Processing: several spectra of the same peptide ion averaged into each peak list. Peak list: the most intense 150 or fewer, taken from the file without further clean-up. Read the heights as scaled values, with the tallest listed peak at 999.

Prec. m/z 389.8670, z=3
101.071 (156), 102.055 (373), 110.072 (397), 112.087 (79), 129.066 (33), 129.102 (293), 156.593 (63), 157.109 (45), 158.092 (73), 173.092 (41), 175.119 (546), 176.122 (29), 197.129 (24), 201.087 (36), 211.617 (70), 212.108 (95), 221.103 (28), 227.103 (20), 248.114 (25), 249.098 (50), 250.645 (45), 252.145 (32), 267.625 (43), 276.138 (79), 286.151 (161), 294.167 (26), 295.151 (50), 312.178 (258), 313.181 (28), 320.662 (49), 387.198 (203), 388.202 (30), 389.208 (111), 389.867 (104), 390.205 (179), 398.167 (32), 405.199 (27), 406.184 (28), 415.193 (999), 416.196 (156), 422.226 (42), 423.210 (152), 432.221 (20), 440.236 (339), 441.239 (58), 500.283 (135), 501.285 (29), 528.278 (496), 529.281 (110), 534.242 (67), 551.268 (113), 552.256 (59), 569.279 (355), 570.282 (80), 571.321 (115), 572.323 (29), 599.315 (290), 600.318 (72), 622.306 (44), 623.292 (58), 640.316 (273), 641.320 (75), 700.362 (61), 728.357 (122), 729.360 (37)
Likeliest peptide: REEIAEQHR
Match probability: 99%
Not ruled out: none close
Mods: none; Elemental formula: C47H78N18O17; Theoretical neutral mass: 1166.5792 Da; Share of listed intensity explained: 87%; Protein: Formate acetyltransferase 1 (pflB, P09373); Residues: 221-229; Protein's organism: Escherichia coli; Residues whose order the peaks leave open: R1-E2
Fragment ions: 415.193 [b3], 175.119 [y1], 528.278 [b4], 110.072 [imm. H], 102.055 [imm. E], 569.279 [y4], 440.236 [y3], 599.315 [b5], 640.316 [y5], 312.178 [y2], 387.198 [a3], 286.151 [b2], 416.196 [b3 isotope], 101.071 [imm. Q], 423.210 [y3-17], 500.283 [a4], 728.357 [b6], 571.321 [a5], 551.268 [y4-18], 529.281 [b4 isotope], 389.867 [prec^3+], 212.108 [y3-17^2+], 570.282 [y4 isotope], 112.087 [imm. R-17], 276.138 [y4-18^2+], 641.320 [y5 isotope], 158.092 [y1-17], 600.318 [b5 isotope], 156.593 [y2^2+], 700.362 [a6], 552.256 [y4-17], 441.239 [y3 isotope], 623.292 [y5-17], 295.151 [y2-17], 320.662 [y5^2+], 157.109 [y1-18], 622.306 [y5-18], 422.226 [y3-18], 173.092 [AE-28 internal], 729.360 [b6 isotope], 201.087 [AE internal], 398.167 [b3-17], 388.202 [a3 isotope], 176.122 [y1 isotope], 501.285 [a4 isotope], 572.323 [a5 isotope], 313.181 [y2 isotope], 294.167 [y2-18]

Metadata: The sample was obtained from Escherichia coli. Fragmentation technique: HCD.